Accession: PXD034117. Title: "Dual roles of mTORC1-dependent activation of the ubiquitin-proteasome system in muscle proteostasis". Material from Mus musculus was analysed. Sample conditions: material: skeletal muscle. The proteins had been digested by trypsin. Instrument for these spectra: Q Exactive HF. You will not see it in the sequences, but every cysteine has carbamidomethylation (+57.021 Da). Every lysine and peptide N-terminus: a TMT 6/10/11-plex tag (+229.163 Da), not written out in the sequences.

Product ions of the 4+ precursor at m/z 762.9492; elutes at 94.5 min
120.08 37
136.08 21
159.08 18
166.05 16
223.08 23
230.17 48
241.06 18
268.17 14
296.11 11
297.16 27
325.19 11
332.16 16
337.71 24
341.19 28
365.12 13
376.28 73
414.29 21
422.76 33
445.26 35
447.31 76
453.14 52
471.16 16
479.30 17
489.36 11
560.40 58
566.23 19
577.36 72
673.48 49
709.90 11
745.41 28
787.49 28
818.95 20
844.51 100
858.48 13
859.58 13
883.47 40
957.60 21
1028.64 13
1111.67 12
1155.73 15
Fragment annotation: y1 (376.28) | y2 (447.31) | y3 (560.40) | y4 (673.48) | y6 (859.58) | y9 (1155.73) | b2 (414.29) | b3 (577.36) | b5 (787.49) | b6 (844.51) | b7 (957.60) | b8 (1028.64) | b9-H2O (1111.67) | int(PLG) (268.17) | int(PAQ) (297.16) | int(AYP) (332.16) | imm Y (136.08) | intact tag (230.17)
Likeliest peptide: IAYPLGLATLGATVCYPAQSVIIAK
Probability: 0.99
Molecular formula: C136[13C]8H236N30[15N]2O37S
Precursor error: +5.8 ppm
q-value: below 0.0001
Source protein: MICOS complex subunit Mic27 (Apool, Q78IK4)
Protein positions: 138-162
Species: Mus musculus